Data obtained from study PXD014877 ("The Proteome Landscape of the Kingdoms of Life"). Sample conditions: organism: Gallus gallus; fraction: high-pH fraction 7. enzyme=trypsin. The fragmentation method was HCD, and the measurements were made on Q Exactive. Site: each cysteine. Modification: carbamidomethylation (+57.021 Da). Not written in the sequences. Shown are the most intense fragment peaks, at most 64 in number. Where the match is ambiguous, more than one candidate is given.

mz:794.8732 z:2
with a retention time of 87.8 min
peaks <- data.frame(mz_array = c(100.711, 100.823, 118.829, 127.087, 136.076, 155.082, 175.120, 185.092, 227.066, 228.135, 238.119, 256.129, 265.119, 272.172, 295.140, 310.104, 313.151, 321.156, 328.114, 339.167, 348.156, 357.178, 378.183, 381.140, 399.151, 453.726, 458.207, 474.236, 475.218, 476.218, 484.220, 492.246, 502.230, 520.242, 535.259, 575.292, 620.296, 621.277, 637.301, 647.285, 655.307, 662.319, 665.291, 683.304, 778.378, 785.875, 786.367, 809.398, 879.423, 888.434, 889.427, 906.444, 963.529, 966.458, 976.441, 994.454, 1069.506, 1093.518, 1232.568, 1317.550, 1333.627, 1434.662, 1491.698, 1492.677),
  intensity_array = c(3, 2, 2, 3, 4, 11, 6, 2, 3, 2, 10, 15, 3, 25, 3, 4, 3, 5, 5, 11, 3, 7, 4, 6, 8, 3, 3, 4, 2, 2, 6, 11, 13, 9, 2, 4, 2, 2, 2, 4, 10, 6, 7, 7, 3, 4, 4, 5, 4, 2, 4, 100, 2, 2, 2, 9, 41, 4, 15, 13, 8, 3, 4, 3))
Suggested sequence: PGTTYYPFSGTNQR - almost certain
Modified residues: none
Calculated monoisotopic mass: 1587.7318 Da
Precursor error: +0.0 ppm
Backbone bonds with an ion: 10 of 13
Source protein: Transcription factor 12 (TCF12, A0A8V0ZTR8)
Observed mass: 1587.732 Da
Order not fixed by the main ion series: G10-Q13
Peak identities: 127.087 (a2), 136.076 (imm Y), 155.082 (b2), 175.120 (y1), 228.135 (a3), 238.119 (b3-H2O), 256.129 (b3), 265.119 (int(TY)), 339.167 (b4-H2O), 357.178 (b4), 453.726 (y8 2+), 492.246 (a5), 502.230 (b5-H2O), 520.242 (b5), 535.259 (y9 2+), 575.292 (y5), 655.307 (a6), 662.319 (y6), 665.291 (b6-H2O), 683.304 (b6), 785.875 (prec-H2O 2+), 786.367 (prec-NH3 2+), 809.398 (y7), 888.434 (y8-H2O), 889.427 (y8-NH3), 906.444 (y8), 1069.506 (y9), 1232.568 (y10), 1333.627 (y11), 1434.662 (y12), 1491.698 (y13)